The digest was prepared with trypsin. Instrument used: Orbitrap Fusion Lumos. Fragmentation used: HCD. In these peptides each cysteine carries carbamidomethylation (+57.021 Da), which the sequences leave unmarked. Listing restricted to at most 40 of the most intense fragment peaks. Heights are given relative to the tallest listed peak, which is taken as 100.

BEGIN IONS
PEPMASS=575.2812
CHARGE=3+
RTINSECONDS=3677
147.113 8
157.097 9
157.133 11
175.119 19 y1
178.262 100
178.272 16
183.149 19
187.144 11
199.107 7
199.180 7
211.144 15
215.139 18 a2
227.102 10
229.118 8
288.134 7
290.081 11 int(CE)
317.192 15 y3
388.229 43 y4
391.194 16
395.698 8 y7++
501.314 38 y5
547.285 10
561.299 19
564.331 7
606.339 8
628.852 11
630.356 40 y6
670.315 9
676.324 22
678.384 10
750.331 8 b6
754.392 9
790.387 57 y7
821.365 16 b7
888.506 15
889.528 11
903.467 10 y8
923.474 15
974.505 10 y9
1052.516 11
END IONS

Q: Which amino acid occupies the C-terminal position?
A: Arginine (R).

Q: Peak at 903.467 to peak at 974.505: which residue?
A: They sit 71.038 apart, and that matches alanine (A) (residue mass 71.037).

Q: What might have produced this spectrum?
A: LEQSYEALCELAAAR (prob. 0.99)

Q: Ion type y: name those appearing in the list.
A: y1, y3, y4, y5, y6, y7, y8 and y9.

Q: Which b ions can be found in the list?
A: b6 and b7.